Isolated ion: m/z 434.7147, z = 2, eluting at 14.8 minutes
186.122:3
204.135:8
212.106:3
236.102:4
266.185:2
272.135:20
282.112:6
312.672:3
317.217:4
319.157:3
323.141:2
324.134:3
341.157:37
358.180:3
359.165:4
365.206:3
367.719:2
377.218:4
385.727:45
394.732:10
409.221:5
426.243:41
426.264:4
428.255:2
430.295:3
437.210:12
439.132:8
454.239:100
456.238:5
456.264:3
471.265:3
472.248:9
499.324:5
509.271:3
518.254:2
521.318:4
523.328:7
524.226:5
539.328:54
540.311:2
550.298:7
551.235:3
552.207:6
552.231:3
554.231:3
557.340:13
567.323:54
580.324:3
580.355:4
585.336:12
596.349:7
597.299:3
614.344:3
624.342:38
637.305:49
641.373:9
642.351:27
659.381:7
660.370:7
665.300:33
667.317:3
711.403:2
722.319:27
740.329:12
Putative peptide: RDS(+79.97)IIGK (confidence 0.99)
Mods: phosphorylation on S3; Chemical formula: C33H62N11O14P; Matched intensity: 58%; Bonds covered: 5 of 6; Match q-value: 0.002; Protein match: Ras GTPase-activating protein 3 (RASA3, Q14644); Protein positions: 88-94; Species: Homo sapiens; Residues whose order the peaks leave open: R1-D2
Matched peaks: b4-H3PO4 at 454.239, b5-H3PO4 at 567.323, a5 at 637.305, p-H3PO4(2+) at 385.727, b6-H3PO4 at 624.342, b3-H3PO4 at 341.157, b5 at 665.300, b6 at 722.319, b2 at 272.135, b3 at 439.132, y2 at 204.135, b4 at 552.207, y5-H3PO4 at 499.324, y3 at 317.217, y4 at 430.295, b6-H3PO4(2+) at 312.672, y6-H3PO4 at 614.344, y2-H2O at 186.122, y5 at 597.299

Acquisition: Source organism: Homo sapiens. Proteolytic enzyme: trypsin. Analysis was carried out on autoflex.